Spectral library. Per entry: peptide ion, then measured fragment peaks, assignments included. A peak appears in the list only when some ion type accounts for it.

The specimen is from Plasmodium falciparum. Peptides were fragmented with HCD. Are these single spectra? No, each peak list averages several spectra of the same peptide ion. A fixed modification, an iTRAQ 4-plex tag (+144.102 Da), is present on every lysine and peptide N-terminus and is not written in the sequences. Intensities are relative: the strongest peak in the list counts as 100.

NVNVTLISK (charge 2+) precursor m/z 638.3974
145.11 44 whole tag
199.18 57 int LI-CO
215.14 17 int TL
227.18 30 int LI
228.18 9 int LI isotope
259.15 52 b1
291.22 100 y1
330.23 10 a2
358.22 20 b2
378.25 77 y2
472.27 57 b3
491.33 38 y3
543.34 13 a4
571.33 34 b4
604.42 23 y4
629.89 12 prec-NH3^2+
654.37 16 b5-H2O
672.38 12 b5
705.47 54 y5
785.47 10 b6
804.53 15 y6
918.58 21 y7
1017.65 12 y8
Confidence: 99%

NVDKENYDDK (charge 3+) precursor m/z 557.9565
136.08 5 imm(Y)
145.11 32 whole tag
231.16 5 a1
259.15 25 b1
291.22 100 y1
358.22 6 b2
373.23 8 b4^2+
406.24 47 y2
437.75 13 b5^2+
473.25 30 b3
494.77 21 b6^2+
521.27 15 y3
551.95 9 prec-H2O^3+
552.29 21 prec-NH3^3+
576.30 5 b7^2+
600.31 37 y7^2+
633.82 15 b8^2+
657.83 10 y8^2+
684.34 10 y4
691.33 12 b9^2+
707.36 13 y9^2+
798.38 9 y5
909.41 7 y6-H2O
927.42 5 y6
Confidence: 99%

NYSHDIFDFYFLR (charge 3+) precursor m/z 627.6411
110.07 23 imm(H)
136.08 24 imm(Y)
145.11 5 whole tag
175.12 13 y1
201.12 6 int DI-CO
229.12 4 int DI
253.09 4 int HD
259.15 4 b1
263.10 5 int FD
311.14 4 int FY
323.66 21 b4^2+
372.16 4 b5-H2O^2+
381.17 100 b5^2+
435.27 6 y3
437.71 6 b6^2+
491.24 10 b3-H2O
509.25 13 b3
568.76 9 b8^2+
598.34 9 y4
745.40 25 y5
761.34 16 b5
860.43 18 y6
1007.50 21 y7
1120.59 5 y8
Confidence: 99%